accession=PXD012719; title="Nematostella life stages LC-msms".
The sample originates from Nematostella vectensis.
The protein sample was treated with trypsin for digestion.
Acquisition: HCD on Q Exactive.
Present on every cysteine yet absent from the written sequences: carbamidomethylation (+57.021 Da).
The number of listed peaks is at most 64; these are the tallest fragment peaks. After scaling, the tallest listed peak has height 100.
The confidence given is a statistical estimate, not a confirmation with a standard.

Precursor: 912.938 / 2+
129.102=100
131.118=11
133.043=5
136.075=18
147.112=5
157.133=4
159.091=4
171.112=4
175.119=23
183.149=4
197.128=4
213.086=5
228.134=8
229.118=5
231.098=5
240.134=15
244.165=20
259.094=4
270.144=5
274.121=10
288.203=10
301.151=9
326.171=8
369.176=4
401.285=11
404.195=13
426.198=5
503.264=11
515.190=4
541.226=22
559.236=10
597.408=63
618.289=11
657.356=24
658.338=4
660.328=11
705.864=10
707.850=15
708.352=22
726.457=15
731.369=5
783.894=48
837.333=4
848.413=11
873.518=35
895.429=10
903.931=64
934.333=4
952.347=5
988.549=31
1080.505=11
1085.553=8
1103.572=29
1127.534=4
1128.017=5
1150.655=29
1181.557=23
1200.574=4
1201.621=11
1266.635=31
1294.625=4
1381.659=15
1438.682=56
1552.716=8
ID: EEKGDYDDFEPVLLR (prob. 99%)
Formula: C81H121N19O29 | Calculated monoisotopic mass: 1823.8578 Da | Bond coverage: 13 of 14 | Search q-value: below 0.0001
Fragment matches:
imm(Y)	136.075
y1	175.119
int(PV)	197.128
a2	231.098
b2	259.094
y2	288.203
int(KGD)	301.151
int(EPV)	326.171
b3-H2O	369.176
y3	401.285
b4-H2O	426.198
b5-H2O	541.226
b5	559.236
y5	597.408
y6	726.457
y13^2	783.894
b7	837.333
y14^2	848.413
y7	873.518
precursor-H2O^2	903.931
b8-H2O	934.333
b8	952.347
y8	988.549
y9-H2O	1085.553
y9	1103.572
y10	1266.635
y11	1381.659
y12	1438.682